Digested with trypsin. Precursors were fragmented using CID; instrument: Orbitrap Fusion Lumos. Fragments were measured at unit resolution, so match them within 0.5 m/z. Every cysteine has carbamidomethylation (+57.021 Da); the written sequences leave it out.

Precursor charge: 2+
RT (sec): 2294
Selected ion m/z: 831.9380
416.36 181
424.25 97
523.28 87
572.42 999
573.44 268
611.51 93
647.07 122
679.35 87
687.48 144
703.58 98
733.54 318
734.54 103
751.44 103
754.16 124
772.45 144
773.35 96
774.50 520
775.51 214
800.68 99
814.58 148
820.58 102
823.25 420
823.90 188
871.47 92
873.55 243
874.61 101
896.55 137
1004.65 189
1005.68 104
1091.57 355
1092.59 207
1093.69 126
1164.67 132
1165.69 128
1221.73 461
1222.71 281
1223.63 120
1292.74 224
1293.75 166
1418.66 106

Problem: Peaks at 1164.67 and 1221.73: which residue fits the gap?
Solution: It works out to 57.06, which fits glycine (G) (residue mass 57.02).

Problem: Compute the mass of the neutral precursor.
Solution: Computed: 1661.861 Da. Method: (m/z − 1.00728) × 2.

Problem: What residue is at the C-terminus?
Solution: The residue is arginine (R).

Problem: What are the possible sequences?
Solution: VGTIAGCMVSDGVIKR (confidence 99%)

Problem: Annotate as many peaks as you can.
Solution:
y3 +IKR	416.36
y5 +GV	572.42
y6 +D	687.48
y7 +S	774.50
y8 +V	873.55
y9 +M	1004.65
y10 +C	1164.67
y11 +G	1221.73
y11^2	611.51
y12 +A	1292.74
y12^2	647.07
y13^2 +I	703.58
y14^2 +T	754.16
b11	1091.57
b5-18	424.25
b8-18	772.45
b9-18	871.47
prec-18^2	823.25
y5+i	573.44
y7+i	775.51
y8+i	874.61
y9+i	1005.68
b11+i	1092.59
y11+i	1222.71
y12+i	1293.75

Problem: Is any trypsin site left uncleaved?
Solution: Count: 1. Location: after K15.